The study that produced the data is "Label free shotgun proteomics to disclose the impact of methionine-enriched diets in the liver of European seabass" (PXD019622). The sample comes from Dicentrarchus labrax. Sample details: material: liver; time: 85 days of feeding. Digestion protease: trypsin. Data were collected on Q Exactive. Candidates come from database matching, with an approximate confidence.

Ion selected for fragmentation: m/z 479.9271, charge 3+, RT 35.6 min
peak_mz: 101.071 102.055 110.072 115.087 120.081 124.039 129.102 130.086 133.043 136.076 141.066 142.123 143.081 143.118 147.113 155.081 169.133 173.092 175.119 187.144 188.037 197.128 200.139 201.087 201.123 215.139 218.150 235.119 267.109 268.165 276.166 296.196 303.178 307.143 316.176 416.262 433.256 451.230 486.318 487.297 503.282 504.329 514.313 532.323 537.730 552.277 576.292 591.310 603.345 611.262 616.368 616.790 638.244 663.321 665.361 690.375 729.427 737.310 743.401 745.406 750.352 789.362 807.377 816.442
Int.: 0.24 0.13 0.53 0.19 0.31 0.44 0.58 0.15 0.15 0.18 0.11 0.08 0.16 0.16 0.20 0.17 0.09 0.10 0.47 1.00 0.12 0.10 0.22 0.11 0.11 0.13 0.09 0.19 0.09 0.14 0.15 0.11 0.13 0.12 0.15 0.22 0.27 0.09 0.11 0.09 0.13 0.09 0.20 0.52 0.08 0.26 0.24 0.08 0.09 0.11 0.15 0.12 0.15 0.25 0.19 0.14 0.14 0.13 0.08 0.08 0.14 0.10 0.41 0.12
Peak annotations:
- 175.119: y1
- 303.178: y2
- 416.262: y3
- 576.292: y4
- 663.321: y5
- 750.352: y6
- 807.377: y7
- 235.119: b2
- 433.256: b4
- 532.323: b5
- 789.362: y7-H2O
- 316.176: b3-H2O
- 514.313: b5-H2O
- 504.329: a5
- 296.196: int(PVV)
- 101.071: immonium Q
- 110.072: immonium H
- 133.043: immonium C(cam)
Candidate peptides:
#1 HPVVVVGSSC[Carbamidomethyl]LQR: near certain, 99%
Modified residues: carbamidomethylation on C10
Bond coverage: 10 of 12
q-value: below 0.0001
Precursor neutral mass: 1436.759 Da